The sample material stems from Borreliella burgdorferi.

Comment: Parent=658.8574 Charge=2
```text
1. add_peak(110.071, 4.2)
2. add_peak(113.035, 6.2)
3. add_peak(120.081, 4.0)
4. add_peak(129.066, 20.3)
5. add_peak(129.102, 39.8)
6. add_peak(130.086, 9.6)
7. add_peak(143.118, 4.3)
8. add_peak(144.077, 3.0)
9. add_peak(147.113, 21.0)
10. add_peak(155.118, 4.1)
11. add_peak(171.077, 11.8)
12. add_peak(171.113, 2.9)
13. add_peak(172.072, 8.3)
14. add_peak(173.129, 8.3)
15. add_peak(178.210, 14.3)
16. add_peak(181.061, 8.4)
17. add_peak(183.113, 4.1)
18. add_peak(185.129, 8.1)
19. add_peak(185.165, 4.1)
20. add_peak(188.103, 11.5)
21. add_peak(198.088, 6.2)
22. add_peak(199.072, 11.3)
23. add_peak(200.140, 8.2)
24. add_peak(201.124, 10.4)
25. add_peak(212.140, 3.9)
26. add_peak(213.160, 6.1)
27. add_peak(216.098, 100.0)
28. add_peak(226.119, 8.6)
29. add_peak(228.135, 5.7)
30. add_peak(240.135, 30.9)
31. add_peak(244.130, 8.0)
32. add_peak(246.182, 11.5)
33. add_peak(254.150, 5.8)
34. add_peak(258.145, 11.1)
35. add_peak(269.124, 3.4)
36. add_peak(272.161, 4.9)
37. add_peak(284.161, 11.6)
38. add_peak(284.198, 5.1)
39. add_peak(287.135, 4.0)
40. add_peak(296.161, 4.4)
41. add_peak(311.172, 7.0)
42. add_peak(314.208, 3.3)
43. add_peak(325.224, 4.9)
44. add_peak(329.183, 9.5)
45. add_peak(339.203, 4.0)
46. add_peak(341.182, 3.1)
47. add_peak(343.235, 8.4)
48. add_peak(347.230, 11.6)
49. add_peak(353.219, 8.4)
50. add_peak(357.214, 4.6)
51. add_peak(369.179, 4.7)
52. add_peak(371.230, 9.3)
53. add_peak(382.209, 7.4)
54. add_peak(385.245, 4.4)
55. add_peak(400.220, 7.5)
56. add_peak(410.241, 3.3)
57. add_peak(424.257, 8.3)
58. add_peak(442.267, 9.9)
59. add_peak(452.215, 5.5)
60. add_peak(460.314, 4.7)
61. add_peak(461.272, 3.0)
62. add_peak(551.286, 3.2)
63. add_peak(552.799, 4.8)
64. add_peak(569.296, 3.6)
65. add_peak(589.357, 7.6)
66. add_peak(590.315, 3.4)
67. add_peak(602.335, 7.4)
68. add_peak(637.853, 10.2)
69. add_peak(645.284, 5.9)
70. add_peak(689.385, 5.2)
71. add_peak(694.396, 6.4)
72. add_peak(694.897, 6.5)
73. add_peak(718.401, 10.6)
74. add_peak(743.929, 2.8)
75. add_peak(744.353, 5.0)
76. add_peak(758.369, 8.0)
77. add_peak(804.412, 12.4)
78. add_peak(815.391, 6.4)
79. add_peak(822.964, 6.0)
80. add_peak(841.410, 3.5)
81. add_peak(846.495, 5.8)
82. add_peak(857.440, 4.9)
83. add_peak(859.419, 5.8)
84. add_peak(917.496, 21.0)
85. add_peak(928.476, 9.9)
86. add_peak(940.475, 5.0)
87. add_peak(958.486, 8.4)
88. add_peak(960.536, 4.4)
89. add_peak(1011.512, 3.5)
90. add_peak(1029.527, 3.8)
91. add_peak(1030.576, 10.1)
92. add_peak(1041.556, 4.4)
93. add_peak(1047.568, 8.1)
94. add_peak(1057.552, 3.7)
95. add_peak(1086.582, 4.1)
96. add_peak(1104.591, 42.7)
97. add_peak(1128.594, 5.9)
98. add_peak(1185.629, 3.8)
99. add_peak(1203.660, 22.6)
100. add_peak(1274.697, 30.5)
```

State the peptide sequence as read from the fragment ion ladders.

Precursor: m/z 658.8574; charge: 2+; neutral mass: 1315.700 Da.

In the y series, reading runs from the C-terminus and begins at water plus a proton (19.018):
y1 147.113: +128.095 = K
y2 246.182: +99.069 = V
y3 347.230: +101.048 = T
y4 460.314: +113.084 = L/I
y5 589.357: +129.043 = E
y6 718.401: +129.044 = E
y7 846.495: +128.094 = K
y8 960.536: +114.041 = N
y9 1047.568: +87.032 = S
y10 1104.591: +57.023 = G
y11 1203.660: +99.069 = V
MH+ minus the last y ion: 113.05 = A with the terminal +42.01

The matched peptide is [Acetyl]-AVGSNKEEITVK, calculated mass 1315.698 Da. The mass differences alone cannot distinguish L from I.

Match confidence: 0.99
Ions assigned: 129.102 (y1-H2O), 130.086 (y1-NH3), 147.113 (y1), 185.129 (a2), 226.119 (int(VGS-H2O)), 244.130 (int(VGS)), 246.182 (y2), 314.208 (int(ITV)), 347.230 (y3), 460.314 (y4), 552.799 (y10++), 589.357 (y5), 602.335 (y11++), 718.401 (y6), 846.495 (y7), 960.536 (y8), 1047.568 (y9), 1086.582 (y10-H2O), 1104.591 (y10), 1203.660 (y11)